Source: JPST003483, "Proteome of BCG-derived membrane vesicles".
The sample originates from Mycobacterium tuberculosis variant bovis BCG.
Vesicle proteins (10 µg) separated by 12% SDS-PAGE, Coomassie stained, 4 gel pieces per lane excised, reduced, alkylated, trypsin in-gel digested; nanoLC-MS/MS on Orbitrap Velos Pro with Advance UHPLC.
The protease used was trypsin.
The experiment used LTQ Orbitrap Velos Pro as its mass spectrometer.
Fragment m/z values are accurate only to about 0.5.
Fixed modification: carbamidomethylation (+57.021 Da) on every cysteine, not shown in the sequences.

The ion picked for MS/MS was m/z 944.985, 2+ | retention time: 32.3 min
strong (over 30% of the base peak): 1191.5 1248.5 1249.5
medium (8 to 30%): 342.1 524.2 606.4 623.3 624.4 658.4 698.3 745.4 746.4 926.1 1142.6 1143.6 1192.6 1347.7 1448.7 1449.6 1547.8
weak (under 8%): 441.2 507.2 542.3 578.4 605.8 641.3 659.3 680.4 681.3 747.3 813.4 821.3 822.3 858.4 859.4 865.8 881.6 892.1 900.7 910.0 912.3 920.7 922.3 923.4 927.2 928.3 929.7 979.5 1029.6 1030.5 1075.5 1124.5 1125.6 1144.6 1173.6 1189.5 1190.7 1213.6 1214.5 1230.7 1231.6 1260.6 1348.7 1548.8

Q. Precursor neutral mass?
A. 1887.955 Da, from (m/z − 1.00728) × 2.

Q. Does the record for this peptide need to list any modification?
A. None.

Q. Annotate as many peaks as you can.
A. 658.4 y5, 821.3 y6, 922.3 y7, 979.5 y8, 1191.5 y10, 1248.5 y11, 1347.7 y12, 1448.7 y13, 1547.8 y14, 342.1 b3, 441.2 b4, 542.3 b5, 698.3 b7, 1173.6 y10-H2O, 1230.7 y11-H2O, 524.2 b5-H2O, 623.3 b6-H2O, 680.4 b7-H2O, 681.3 b7-NH3, 1213.6 b12-H2O, 659.3 y5 iso1, 822.3 y6 iso1, 1192.6 y10 iso1, 1249.5 y11 iso1, 1348.7 y12 iso1, 1449.6 y13 iso1, 1548.8 y14 iso1

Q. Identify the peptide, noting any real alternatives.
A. NNIVTVGPDGTYPCIIR
Probability correct: 0.99

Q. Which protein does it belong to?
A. Uncharacterized protein Rv2599 (Rv2599, P9WL69), residues 87 to 103.